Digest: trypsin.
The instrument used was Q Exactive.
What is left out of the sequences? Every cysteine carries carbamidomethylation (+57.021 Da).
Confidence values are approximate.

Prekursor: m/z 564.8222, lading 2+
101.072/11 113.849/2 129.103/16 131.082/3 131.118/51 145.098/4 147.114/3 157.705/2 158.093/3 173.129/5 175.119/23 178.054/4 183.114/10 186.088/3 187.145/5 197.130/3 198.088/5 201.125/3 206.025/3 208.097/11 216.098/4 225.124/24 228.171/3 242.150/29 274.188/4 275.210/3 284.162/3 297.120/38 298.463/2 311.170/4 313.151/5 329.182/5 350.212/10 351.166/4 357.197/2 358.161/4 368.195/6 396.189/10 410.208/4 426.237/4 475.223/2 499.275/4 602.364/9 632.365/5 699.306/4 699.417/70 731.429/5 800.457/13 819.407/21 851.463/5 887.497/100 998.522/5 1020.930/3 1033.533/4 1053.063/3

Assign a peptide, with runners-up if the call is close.
1) LQSTPSQIVR (prob. 99%)

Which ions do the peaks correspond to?
101.07 -> Q immonium | 158.09 -> y1-NH3 | 175.12 -> y1 | 198.09 -> int QS-H2O | 216.10 -> int QS | 225.12 -> b2-NH3 | 242.15 -> b2 | 274.19 -> y2 | 311.17 -> b3-H2O | 313.15 -> int PSQ | 329.18 -> b3 | 350.21 -> y6^2 | 426.24 -> int PSQI | 499.28 -> y9-H2O^2 | 602.36 -> y5 | 699.42 -> y6 | 800.46 -> y7 | 887.50 -> y8 | 998.52 -> y9-NH3

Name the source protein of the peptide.
Eukaryotic translation initiation factor 3 subunit A (eif3a, Q7RWT1), residues 546 to 555.

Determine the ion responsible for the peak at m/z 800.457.
That's y7 at m/z 800.457, in other words the last 7 residues (TPSQIVR), charge 1+.

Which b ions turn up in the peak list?
b2 and b3.

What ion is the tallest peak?
mz=887.497; ion=y8; description=the last 8 residues (STPSQIVR), charge 1+